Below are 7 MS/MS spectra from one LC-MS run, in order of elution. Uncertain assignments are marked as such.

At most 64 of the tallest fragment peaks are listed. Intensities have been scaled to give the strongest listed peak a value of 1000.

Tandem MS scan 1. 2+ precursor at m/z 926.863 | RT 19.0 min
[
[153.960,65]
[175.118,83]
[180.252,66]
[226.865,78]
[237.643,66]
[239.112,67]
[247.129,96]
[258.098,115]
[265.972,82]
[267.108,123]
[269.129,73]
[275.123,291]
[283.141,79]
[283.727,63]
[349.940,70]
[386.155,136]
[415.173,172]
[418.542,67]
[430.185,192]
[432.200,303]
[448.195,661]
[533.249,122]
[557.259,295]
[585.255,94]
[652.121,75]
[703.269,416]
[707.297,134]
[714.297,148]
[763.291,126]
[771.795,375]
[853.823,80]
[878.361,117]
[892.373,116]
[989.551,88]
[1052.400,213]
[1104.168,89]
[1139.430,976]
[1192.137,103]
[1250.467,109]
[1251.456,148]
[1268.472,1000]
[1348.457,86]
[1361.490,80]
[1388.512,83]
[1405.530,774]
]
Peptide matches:
* FYHHESC(+57.02)GQC(+71.04)TPC(+57.02)R, very likely
Source protein: NADH-quinone oxidoreductase subunit F (nuoF, A5FKK2)
Order not fixed by the main ion series: F1-Y2, G8-Q9, P12-C13
Peak annotations:
[
[153.960,65] ?
[175.118,83] y1
[180.252,66] ?
[226.865,78] ?
[237.643,66] ?
[239.112,67] HE-CO internal
[247.129,96] HH-CO internal
[258.098,115] ?
[265.972,82] ?
[267.108,123] HE internal
[269.129,73] ?
[275.123,291] HH internal
[283.141,79] a2
[283.727,63] ?
[349.940,70] ?
[386.155,136] ?
[415.173,172] y3-NH3
[418.542,67] ?
[430.185,192] b3-H2O
[432.200,303] y3
[448.195,661] b3
[533.249,122] y4
[557.259,295] a4
[585.255,94] b4
[652.121,75] ?
[703.269,416] y11²⁺
[707.297,134] y5
[714.297,148] b5
[763.291,126] y12-NH3²⁺
[771.795,375] y12²⁺
[853.823,80] ?
[878.361,117] ?
[892.373,116] y7
[989.551,88] ?
[1052.400,213] y8
[1104.168,89] ?
[1139.430,976] y9
[1192.137,103] ?
[1250.467,109] y10-H2O
[1251.456,148] y10-NH3
[1268.472,1000] y10
[1348.457,86] ?
[1361.490,80] ?
[1388.512,83] y11-NH3
[1405.530,774] y11
]

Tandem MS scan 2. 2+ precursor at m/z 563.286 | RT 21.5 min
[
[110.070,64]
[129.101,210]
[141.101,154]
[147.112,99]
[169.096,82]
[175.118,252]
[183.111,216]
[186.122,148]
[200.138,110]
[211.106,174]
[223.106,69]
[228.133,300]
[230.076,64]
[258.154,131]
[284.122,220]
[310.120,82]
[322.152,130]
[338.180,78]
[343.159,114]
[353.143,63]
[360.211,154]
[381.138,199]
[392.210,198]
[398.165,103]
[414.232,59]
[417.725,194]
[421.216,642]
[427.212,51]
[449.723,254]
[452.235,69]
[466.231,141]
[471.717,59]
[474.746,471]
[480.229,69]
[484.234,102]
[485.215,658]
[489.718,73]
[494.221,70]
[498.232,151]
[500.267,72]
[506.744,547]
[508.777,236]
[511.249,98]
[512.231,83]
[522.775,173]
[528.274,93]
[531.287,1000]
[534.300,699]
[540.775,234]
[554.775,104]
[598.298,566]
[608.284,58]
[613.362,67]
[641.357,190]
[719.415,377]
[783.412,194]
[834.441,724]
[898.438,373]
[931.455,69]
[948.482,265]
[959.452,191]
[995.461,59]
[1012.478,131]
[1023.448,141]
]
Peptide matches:
* LNDK(+57.02)IYM(+15.99)R, very likely
Source protein: Large ribosomal subunit protein uL13 (rplM, A5FJH1)
Order not fixed by the main ion series: none
Peak annotations:
[
[110.070,64] ?
[129.101,210] ?
[141.101,154] ?
[147.112,99] ?
[169.096,82] ?
[175.118,252] y1
[183.111,216] ?
[186.122,148] ?
[200.138,110] a2
[211.106,174] b2-NH3
[223.106,69] ?
[228.133,300] b2
[230.076,64] ?
[258.154,131] y2-CH4SO
[284.122,220] ?
[310.120,82] ?
[322.152,130] y2
[338.180,78] ?
[343.159,114] b3
[353.143,63] ?
[360.211,154] y5-CH4SO²⁺
[381.138,199] ?
[392.210,198] y5²⁺
[398.165,103] ?
[414.232,59] DK(+57.02)I internal
[417.725,194] y6-CH4SO²⁺
[421.216,642] y3-CH4SO
[427.212,51] ?
[449.723,254] y6²⁺
[452.235,69] ?
[466.231,141] ?
[471.717,59] ?
[474.746,471] y7-CH4SO²⁺
[480.229,69] ?
[484.234,102] ?
[485.215,658] y3
[489.718,73] ?
[494.221,70] ?
[498.232,151] y7-NH3²⁺
[500.267,72] ?
[506.744,547] y7²⁺
[508.777,236] ?
[511.249,98] b4-NH3
[512.231,83] ?
[522.775,173] ?
[528.274,93] b4
[531.287,1000] precursor-CH4SO²⁺
[534.300,699] y4-CH4SO
[540.775,234] ?
[554.775,104] precursor-NH3²⁺
[598.298,566] y4
[608.284,58] ?
[613.362,67] a5
[641.357,190] b5
[719.415,377] y5-CH4SO
[783.412,194] y5
[834.441,724] y6-CH4SO
[898.438,373] y6
[931.455,69] ?
[948.482,265] y7-CH4SO
[959.452,191] ?
[995.461,59] y7-NH3
[1012.478,131] y7
[1023.448,141] ?
]

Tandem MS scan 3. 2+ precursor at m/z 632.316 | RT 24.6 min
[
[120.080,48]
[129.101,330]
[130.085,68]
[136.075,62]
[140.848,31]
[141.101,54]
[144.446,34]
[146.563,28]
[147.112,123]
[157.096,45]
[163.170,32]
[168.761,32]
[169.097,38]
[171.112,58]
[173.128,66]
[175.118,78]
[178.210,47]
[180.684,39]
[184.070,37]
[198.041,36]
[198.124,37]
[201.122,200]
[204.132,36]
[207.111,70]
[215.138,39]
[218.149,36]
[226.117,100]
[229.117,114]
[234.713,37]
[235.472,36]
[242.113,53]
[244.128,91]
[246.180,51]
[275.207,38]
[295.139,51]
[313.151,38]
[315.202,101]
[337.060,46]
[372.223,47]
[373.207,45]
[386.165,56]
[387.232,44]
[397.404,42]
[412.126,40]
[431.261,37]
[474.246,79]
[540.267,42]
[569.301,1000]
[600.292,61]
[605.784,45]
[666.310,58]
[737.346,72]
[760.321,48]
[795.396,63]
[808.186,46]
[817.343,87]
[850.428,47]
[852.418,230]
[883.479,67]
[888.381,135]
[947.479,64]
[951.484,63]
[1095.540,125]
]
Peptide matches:
* APGSVGASSYPSR(+28.03), toss-up
Peak annotations:
[
[120.080,48] ?
[129.101,330] ?
[130.085,68] ?
[136.075,62] Y immonium
[140.848,31] ?
[141.101,54] a2
[144.446,34] ?
[146.563,28] ?
[147.112,123] ?
[157.096,45] ?
[163.170,32] ?
[168.761,32] ?
[169.097,38] b2
[171.112,58] ?
[173.128,66] ?
[175.118,78] ?
[178.210,47] ?
[180.684,39] ?
[184.070,37] ?
[198.041,36] ?
[198.124,37] a3
[201.122,200] ?
[204.132,36] ?
[207.111,70] ?
[215.138,39] ?
[218.149,36] ?
[226.117,100] b3
[229.117,114] ?
[234.713,37] ?
[235.472,36] ?
[242.113,53] ?
[244.128,91] ?
[246.180,51] ?
[275.207,38] ?
[295.139,51] b4-H2O
[313.151,38] b4
[315.202,101] ?
[337.060,46] ?
[372.223,47] ?
[373.207,45] ?
[386.165,56] ?
[387.232,44] y3
[397.404,42] ?
[412.126,40] ?
[431.261,37] ?
[474.246,79] ?
[540.267,42] b7
[569.301,1000] ?
[600.292,61] ?
[605.784,45] ?
[666.310,58] ?
[737.346,72] ?
[760.321,48] ?
[795.396,63] y7
[808.186,46] ?
[817.343,87] ?
[850.428,47] ?
[852.418,230] y8
[883.479,67] ?
[888.381,135] ?
[947.479,64] ?
[951.484,63] y9
[1095.540,125] y11
]

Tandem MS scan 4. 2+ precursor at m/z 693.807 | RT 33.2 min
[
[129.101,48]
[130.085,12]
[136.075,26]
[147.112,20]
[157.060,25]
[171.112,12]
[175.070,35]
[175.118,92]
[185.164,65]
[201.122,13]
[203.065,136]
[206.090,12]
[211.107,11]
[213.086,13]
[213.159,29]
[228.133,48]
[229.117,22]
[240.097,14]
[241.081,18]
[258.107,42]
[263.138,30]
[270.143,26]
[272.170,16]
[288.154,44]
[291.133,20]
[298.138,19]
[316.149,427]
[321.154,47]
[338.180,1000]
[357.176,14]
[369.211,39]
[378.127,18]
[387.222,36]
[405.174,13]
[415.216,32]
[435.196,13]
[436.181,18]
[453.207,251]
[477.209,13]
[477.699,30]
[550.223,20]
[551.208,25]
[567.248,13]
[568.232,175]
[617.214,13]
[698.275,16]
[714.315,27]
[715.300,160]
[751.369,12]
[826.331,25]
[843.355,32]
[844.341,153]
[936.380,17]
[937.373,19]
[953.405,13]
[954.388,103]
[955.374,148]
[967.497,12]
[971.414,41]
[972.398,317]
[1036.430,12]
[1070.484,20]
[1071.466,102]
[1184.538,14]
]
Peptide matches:
* SDLVQEFN(+0.98)DYR, near certain
Source protein: Alkylhydroperoxidase like protein, AhpD family (Fjoh_0284, A5FNA7)
Order not fixed by the main ion series: S1-D2
Peak annotations:
[
[129.101,48] ?
[130.085,12] ?
[136.075,26] Y immonium
[147.112,20] ?
[157.060,25] ?
[171.112,12] ?
[175.070,35] a2
[175.118,92] y1
[185.164,65] LV-CO internal
[201.122,13] DL-CO internal
[203.065,136] b2
[206.090,12] ?
[211.107,11] ?
[213.086,13] ?
[213.159,29] LV internal
[228.133,48] VQ internal
[229.117,22] DL internal
[240.097,14] QE-H2O internal
[241.081,18] ?
[258.107,42] QE internal
[263.138,30] ?
[270.143,26] ?
[272.170,16] ?
[288.154,44] a3
[291.133,20] ?
[298.138,19] b3-H2O
[316.149,427] b3
[321.154,47] y2-NH3
[338.180,1000] y2
[357.176,14] VQE internal
[369.211,39] ?
[378.127,18] FN(+0.98)D internal
[387.222,36] a4
[405.174,13] QEF internal
[415.216,32] b4
[435.196,13] y3-H2O
[436.181,18] y3-NH3
[453.207,251] y3
[477.209,13] ?
[477.699,30] y7-H2O²⁺
[550.223,20] y4-H2O
[551.208,25] y4-NH3
[567.248,13] ?
[568.232,175] y4
[617.214,13] ?
[698.275,16] y5-NH3
[714.315,27] ?
[715.300,160] y5
[751.369,12] ?
[826.331,25] y6-H2O
[843.355,32] ?
[844.341,153] y6
[936.380,17] ?
[937.373,19] ?
[953.405,13] ?
[954.388,103] y7-H2O
[955.374,148] y7-NH3
[967.497,12] ?
[971.414,41] ?
[972.398,317] y7
[1036.430,12] ?
[1070.484,20] ?
[1071.466,102] y8
[1184.538,14] ?
]

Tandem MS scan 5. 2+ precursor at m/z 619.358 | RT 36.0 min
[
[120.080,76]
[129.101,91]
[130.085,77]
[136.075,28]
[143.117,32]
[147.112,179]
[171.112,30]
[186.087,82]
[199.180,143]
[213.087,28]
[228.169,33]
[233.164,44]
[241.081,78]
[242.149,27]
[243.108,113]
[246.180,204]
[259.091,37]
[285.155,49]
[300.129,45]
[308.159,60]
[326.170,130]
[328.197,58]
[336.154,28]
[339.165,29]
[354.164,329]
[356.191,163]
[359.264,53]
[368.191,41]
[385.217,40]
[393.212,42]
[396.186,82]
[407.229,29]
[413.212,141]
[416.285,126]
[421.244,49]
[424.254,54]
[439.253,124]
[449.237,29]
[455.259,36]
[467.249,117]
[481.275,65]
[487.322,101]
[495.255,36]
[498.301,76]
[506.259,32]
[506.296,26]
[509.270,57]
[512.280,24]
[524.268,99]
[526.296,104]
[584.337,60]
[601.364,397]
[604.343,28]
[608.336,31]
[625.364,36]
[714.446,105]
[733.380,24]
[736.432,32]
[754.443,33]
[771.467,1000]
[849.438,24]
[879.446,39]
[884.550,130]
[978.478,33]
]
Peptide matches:
* EE(-18.01)LIGINAGIVK, toss-up
* E(-18.01)ELIGINAGIVK, toss-up
Peak annotations for the first candidate:
[
[120.080,76] ?
[129.101,91] y1-H2O
[130.085,77] y1-NH3
[136.075,28] ?
[143.117,32] IG-CO internal
[147.112,179] y1
[171.112,30] IG internal
[186.087,82] NA internal
[199.180,143] ?
[213.087,28] a2
[228.169,33] y2-H2O
[233.164,44] ?
[241.081,78] b2
[242.149,27] AGI internal
[243.108,113] NAG internal
[246.180,204] y2
[259.091,37] ?
[285.155,49] GIN internal
[300.129,45] ?
[308.159,60] ?
[326.170,130] a3
[328.197,58] ?
[336.154,28] b3-H2O
[339.165,29] ?
[354.164,329] b3
[356.191,163] GINA internal
[359.264,53] y3
[368.191,41] ?
[385.217,40] ?
[393.212,42] ?
[396.186,82] ?
[407.229,29] ?
[413.212,141] ?
[416.285,126] y4
[421.244,49] ?
[424.254,54] ?
[439.253,124] a4
[449.237,29] b4-H2O
[455.259,36] ?
[467.249,117] b4
[481.275,65] ?
[487.322,101] y5
[495.255,36] ?
[498.301,76] ?
[506.259,32] b5-H2O
[506.296,26] ?
[509.270,57] ?
[512.280,24] ?
[524.268,99] b5
[526.296,104] ?
[584.337,60] y6-NH3
[601.364,397] y6
[604.343,28] ?
[608.336,31] ?
[625.364,36] ?
[714.446,105] y7
[733.380,24] b7-H2O
[736.432,32] ?
[754.443,33] y8-NH3
[771.467,1000] y8
[849.438,24] ?
[879.446,39] b9
[884.550,130] y9
[978.478,33] ?
]

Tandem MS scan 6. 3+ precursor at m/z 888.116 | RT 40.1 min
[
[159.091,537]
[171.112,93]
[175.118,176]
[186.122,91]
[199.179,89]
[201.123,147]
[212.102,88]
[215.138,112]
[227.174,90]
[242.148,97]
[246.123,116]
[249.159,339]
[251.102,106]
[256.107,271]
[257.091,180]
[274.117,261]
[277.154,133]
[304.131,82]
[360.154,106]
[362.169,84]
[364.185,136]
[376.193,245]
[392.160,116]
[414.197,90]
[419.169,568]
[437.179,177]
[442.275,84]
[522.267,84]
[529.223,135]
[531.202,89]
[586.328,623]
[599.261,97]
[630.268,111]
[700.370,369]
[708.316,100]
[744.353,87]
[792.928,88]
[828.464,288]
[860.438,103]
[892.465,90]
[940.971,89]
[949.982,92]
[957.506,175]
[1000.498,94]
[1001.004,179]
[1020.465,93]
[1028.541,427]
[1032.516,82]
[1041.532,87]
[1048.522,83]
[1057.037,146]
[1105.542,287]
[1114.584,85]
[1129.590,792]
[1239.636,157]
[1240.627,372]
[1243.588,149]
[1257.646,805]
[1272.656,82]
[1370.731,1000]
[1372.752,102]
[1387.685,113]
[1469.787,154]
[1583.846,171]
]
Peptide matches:
* WSYILTDGE(+14.02)NVIQTAEKNPISNR, very likely
Source protein: Nucleotidyl transferase (Fjoh_0349, A5FN27)
Order not fixed by the main ion series: W1-S2, G8-E9, P19-I20, S21-N22
Peak annotations:
[
[159.091,537] W immonium
[171.112,93] ?
[175.118,176] y1
[186.122,91] ?
[199.179,89] IL-CO internal
[201.123,147] IS internal
[212.102,88] NP internal
[215.138,112] LT internal
[227.174,90] IL internal
[242.148,97] IQ internal
[246.123,116] a2
[249.159,339] YI-CO internal
[251.102,106] SY internal
[256.107,271] b2-H2O
[257.091,180] ?
[274.117,261] b2
[277.154,133] YI internal
[304.131,82] ?
[360.154,106] ?
[362.169,84] ?
[364.185,136] SYI internal
[376.193,245] y3
[392.160,116] ?
[414.197,90] GE(+14.02)NV internal
[419.169,568] b3-H2O
[437.179,177] b3
[442.275,84] ?
[522.267,84] ?
[529.223,135] ?
[531.202,89] ?
[586.328,623] y5
[599.261,97] ?
[630.268,111] ?
[700.370,369] y6
[708.316,100] ?
[744.353,87] ?
[792.928,88] ?
[828.464,288] y7
[860.438,103] ?
[892.465,90] y16²⁺
[940.971,89] y17-H2O²⁺
[949.982,92] y17²⁺
[957.506,175] y8
[1000.498,94] y18²⁺
[1001.004,179] y18²⁺ M+1
[1020.465,93] ?
[1028.541,427] y9
[1032.516,82] ?
[1041.532,87] ?
[1048.522,83] y19-NH3²⁺
[1057.037,146] y19²⁺
[1105.542,287] ?
[1114.584,85] ?
[1129.590,792] y10
[1239.636,157] y11-H2O
[1240.627,372] y11-NH3
[1243.588,149] ?
[1257.646,805] y11
[1272.656,82] ?
[1370.731,1000] y12
[1372.752,102] ?
[1387.685,113] b12-H2O
[1469.787,154] y13
[1583.846,171] y14
]

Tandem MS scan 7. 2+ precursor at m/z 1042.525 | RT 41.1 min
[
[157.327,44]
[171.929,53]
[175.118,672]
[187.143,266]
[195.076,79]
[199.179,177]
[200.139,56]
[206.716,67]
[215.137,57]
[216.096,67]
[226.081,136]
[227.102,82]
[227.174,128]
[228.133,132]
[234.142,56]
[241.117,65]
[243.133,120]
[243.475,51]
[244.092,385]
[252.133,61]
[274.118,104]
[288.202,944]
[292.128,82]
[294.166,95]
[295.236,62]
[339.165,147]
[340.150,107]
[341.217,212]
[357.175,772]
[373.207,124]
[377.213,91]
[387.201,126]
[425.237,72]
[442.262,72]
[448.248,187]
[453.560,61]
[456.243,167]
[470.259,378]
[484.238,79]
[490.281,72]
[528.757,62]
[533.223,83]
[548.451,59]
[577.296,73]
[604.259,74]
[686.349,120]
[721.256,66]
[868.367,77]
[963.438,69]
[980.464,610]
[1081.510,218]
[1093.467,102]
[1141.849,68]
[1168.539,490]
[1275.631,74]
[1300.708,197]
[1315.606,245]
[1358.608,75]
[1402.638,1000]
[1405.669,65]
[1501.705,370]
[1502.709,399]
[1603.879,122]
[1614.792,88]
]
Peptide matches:
* LINELVSFSTPE(+14.02)YEATTR, likely
* LINELVSFSTPEYE(+14.02)ATTR, long shot
Source protein: Aminopeptidase N (Fjoh_2928, A5FFR3)
Peak annotations for the first candidate:
[
[157.327,44] ?
[171.929,53] ?
[175.118,672] y1
[187.143,266] ?
[195.076,79] ?
[199.179,177] a2
[200.139,56] IN-CO internal
[206.716,67] ?
[215.137,57] EL-CO internal
[216.096,67] NE-CO internal
[226.081,136] NE-H2O internal
[227.102,82] ?
[227.174,128] b2
[228.133,132] IN internal
[234.142,56] ?
[241.117,65] PE(+14.02) internal
[243.133,120] EL internal
[243.475,51] ?
[244.092,385] NE internal
[252.133,61] ?
[274.118,104] ?
[288.202,944] ?
[292.128,82] ?
[294.166,95] ?
[295.236,62] ?
[339.165,147] INE-H2O internal
[340.150,107] ?
[341.217,212] b3
[357.175,772] INE internal
[373.207,124] ?
[377.213,91] y3
[387.201,126] ?
[425.237,72] ?
[442.262,72] a4
[448.248,187] y4
[453.560,61] ?
[456.243,167] NELV internal
[470.259,378] b4
[484.238,79] ?
[490.281,72] ?
[528.757,62] ?
[533.223,83] PE(+14.02)YE internal
[548.451,59] ?
[577.296,73] y5
[604.259,74] PE(+14.02)YEA internal
[686.349,120] ?
[721.256,66] ?
[868.367,77] ?
[963.438,69] y8-NH3
[980.464,610] y8
[1081.510,218] y9
[1093.467,102] ?
[1141.849,68] ?
[1168.539,490] y10
[1275.631,74] ?
[1300.708,197] ?
[1315.606,245] y11
[1358.608,75] ?
[1402.638,1000] y12
[1405.669,65] ?
[1501.705,370] y13
[1502.709,399] y13 M+1
[1603.879,122] ?
[1614.792,88] y14
]

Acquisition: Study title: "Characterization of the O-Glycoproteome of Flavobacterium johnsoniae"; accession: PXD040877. The biological material was derived from Flavobacterium johnsoniae UW101. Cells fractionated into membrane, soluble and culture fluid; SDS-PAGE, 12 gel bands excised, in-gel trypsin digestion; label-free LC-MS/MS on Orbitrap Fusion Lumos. Proteins were cut into peptides with trypsin. Instrument: Orbitrap Fusion Lumos.